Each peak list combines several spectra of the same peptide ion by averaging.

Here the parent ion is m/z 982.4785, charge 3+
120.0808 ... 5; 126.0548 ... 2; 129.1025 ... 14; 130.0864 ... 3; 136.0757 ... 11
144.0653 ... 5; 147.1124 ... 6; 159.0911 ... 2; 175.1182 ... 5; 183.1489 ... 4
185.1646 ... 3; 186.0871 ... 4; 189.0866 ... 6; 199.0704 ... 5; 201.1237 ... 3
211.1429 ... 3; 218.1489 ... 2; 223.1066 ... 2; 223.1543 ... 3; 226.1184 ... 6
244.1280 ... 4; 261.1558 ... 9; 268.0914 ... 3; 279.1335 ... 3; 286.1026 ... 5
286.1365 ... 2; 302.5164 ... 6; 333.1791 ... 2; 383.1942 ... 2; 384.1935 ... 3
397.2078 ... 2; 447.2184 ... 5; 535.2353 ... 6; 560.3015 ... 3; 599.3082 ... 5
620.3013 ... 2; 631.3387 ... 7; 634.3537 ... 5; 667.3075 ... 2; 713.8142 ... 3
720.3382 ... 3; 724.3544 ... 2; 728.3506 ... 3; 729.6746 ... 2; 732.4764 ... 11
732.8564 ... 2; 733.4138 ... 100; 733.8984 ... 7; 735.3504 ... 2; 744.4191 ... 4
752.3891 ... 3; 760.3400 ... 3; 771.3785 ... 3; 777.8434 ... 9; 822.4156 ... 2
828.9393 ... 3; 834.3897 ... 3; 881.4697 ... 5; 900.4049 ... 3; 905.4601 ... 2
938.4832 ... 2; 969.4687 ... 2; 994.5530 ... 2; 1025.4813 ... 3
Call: DTSYHRPPDIEDAGLM(ox)HLHLAIGENK [0.95]
Modified residues: oxidation on M16
Chemical formula: C127H197N37O42S
Calculated monoisotopic mass: 2944.4138 Da
Stretches of unproven order: D1-R6, P7-D9, I10-D12, A13-G14, M16-H17, G23-E24
Peak identities:
120.0808 ... 5 ?; 126.0548 ... 2 ?; 129.1025 ... 14 y1-18; 130.0864 ... 3 y1-17; 136.0757 ... 11 imm. Y
144.0653 ... 5 ?; 147.1124 ... 6 y1; 159.0911 ... 2 ?; 175.1182 ... 5 ?; 183.1489 ... 4 ?
185.1646 ... 3 ?; 186.0871 ... 4 ?; 189.0866 ... 6 a2; 199.0704 ... 5 b2-18; 201.1237 ... 3 ?
211.1429 ... 3 ?; 218.1489 ... 2 ?; 223.1066 ... 2 ?; 223.1543 ... 3 ?; 226.1184 ... 6 ?
244.1280 ... 4 y2-17; 261.1558 ... 9 y2; 268.0914 ... 3 ?; 279.1335 ... 3 ?; 286.1026 ... 5 b3-18
286.1365 ... 2 ?; 302.5164 ... 6 ?; 333.1791 ... 2 ?; 383.1942 ... 2 ?; 384.1935 ... 3 ?
397.2078 ... 2 ?; 447.2184 ... 5 y4; 535.2353 ... 6 b9(2+); 560.3015 ... 3 y5; 599.3082 ... 5 ?
620.3013 ... 2 ?; 631.3387 ... 7 y6; 634.3537 ... 5 ?; 667.3075 ... 2 ?; 713.8142 ... 3 b12(2+)
720.3382 ... 3 ?; 724.3544 ... 2 ?; 728.3506 ... 3 ?; 729.6746 ... 2 ?; 732.4764 ... 11 ?
732.8564 ... 2 ?; 733.4138 ... 100 ?; 733.8984 ... 7 ?; 735.3504 ... 2 ?; 744.4191 ... 4 y7
752.3891 ... 3 ?; 760.3400 ... 3 b6; 771.3785 ... 3 ?; 777.8434 ... 9 b14(2+); 822.4156 ... 2 ?
828.9393 ... 3 ?; 834.3897 ... 3 b15(2+); 881.4697 ... 5 y8; 900.4049 ... 3 ?; 905.4601 ... 2 ?
938.4832 ... 2 ?; 969.4687 ... 2 ?; 994.5530 ... 2 y9; 1025.4813 ... 3 ?

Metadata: The sample derives from Escherichia coli. Fragmentation used: HCD.